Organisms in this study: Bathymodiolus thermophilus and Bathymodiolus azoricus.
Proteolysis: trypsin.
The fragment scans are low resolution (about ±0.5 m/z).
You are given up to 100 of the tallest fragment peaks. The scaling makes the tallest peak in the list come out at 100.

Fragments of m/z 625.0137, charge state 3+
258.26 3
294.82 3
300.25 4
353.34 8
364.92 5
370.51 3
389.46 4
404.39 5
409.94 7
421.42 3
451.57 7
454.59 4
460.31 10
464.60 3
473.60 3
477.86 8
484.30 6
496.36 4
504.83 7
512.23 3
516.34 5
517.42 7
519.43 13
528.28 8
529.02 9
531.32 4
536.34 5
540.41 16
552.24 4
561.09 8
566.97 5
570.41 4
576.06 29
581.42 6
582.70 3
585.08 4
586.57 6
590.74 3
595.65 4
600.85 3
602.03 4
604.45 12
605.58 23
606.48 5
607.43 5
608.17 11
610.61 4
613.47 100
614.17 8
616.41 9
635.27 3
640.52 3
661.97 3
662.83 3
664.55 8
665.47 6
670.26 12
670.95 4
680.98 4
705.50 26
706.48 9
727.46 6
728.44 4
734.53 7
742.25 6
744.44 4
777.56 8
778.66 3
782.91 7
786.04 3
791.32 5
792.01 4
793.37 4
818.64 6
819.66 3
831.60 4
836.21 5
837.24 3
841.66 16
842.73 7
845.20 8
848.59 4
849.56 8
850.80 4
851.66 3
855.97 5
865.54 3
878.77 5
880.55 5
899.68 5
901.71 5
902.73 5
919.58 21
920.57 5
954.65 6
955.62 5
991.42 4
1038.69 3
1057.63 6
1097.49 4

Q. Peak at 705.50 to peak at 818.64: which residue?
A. That is a gap of 113.14, so it matches leucine or isoleucine (L/I) (residue mass 113.08).

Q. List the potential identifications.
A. VGESLNQLITLTSLQEK
Assignment confidence: secure, 99%
Lower-ranked matches: none close

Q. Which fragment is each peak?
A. y6++ = 353.34, y3 = 404.39, y8++ = 460.31, b9++ = 477.86, y4 = 517.42, b10-H2O++ = 519.43, b10++ = 528.28, b11-H2O++ = 576.06, y5 = 604.45, b13-H2O++ = 670.26, y6 = 705.50, y6 M+1 = 706.48, y7 = 818.64, y7 M+1 = 819.66, b8 = 841.66, b8 M+1 = 842.73, y8 = 919.58, y8 M+1 = 920.57, b9 = 954.65, b9 M+1 = 955.62

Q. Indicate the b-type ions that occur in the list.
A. b8, b9 and b10.

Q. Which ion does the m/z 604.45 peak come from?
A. Ion: y5. m/z: 604.45. Corresponds to the last 5 residues (SLQEK), charge 1+.